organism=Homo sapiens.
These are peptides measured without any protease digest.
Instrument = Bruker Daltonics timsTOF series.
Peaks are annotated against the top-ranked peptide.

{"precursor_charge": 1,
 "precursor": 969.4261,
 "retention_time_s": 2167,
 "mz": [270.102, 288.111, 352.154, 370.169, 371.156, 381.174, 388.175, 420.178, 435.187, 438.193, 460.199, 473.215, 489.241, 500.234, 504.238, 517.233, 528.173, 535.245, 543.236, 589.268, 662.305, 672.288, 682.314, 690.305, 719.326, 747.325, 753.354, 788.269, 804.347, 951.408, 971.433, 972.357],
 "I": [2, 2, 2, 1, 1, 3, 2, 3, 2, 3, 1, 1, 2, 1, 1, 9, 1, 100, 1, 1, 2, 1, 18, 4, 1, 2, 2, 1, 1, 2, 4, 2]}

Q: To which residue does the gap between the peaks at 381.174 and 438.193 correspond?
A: Delta = 57.019; match: glycine (G) (residue mass 57.021).

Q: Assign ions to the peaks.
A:
- y4+, 381.174
- y5+, 438.193
- y6+, 535.245
- y7+, 682.314
- y8+, 753.354
- b3+, 288.111
- b4+, 435.187
- b6+, 589.268
- b7+, 690.305
- b8+, 747.325
- b9+, 804.347
- y5-H2O+, 420.178
- y6-H2O+, 517.233
- b7-H2O+, 672.288
- a7+, 662.305
- a8+, 719.326
- p-H2O+, 951.408
- int PGTGG, 370.169

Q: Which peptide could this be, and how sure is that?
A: DTAFPGTGGF, very high